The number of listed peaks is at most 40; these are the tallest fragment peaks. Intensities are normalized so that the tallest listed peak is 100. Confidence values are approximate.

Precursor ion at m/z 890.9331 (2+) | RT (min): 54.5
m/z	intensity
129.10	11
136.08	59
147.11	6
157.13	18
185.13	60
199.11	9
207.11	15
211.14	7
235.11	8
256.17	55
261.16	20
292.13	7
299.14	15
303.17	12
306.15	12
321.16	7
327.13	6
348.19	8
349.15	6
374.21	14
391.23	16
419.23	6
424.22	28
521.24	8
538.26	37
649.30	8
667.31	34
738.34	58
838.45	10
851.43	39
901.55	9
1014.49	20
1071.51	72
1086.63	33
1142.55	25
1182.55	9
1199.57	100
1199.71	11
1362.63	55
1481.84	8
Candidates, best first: {"LAAYYGAGYLAENYGGK": "99%"}
Theoretical neutral mass: 1779.8468 Da | Error: +2.7 ppm | Cleavages seen: 14 of 16 | Protein match: Electron transport complex, RnfABCDGE type, G subunit (rnfG, A0A0B7GRV7) | Residues: 345-361 | Order not fixed by the main ion series: L1-A2
Explained peaks:
129.10	11	y1-18
136.08	59	Y immonium
147.11	6	y1
157.13	18	a2
185.13	60	b2
199.11	9	none
207.11	15	int(AY-28)
211.14	7	none
235.11	8	int(AY)
256.17	55	b3
261.16	20	y3
292.13	7	int(YGA)
299.14	15	int(YY-28)
303.17	12	none
306.15	12	int(AAY)
321.16	7	none
327.13	6	int(YY)
348.19	8	int(YLA)
349.15	6	int(YGAG)
374.21	14	none
391.23	16	a4
419.23	6	b4
424.22	28	y4
521.24	8	y5-17
538.26	37	y5
649.30	8	y6-18
667.31	34	y6
738.34	58	y7
838.45	10	none
851.43	39	y8
901.55	9	none
1014.49	20	y9
1071.51	72	y10
1086.63	33	none
1142.55	25	y11
1182.55	9	y12-17
1199.57	100	y12
1199.71	11	none
1362.63	55	y13
1481.84	8	none

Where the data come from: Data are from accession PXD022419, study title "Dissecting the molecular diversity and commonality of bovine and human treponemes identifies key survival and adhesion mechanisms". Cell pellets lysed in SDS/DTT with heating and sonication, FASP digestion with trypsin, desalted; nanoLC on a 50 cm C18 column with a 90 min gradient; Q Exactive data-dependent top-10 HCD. Enzyme used for proteolysis: trypsin. Instrument = Q Exactive.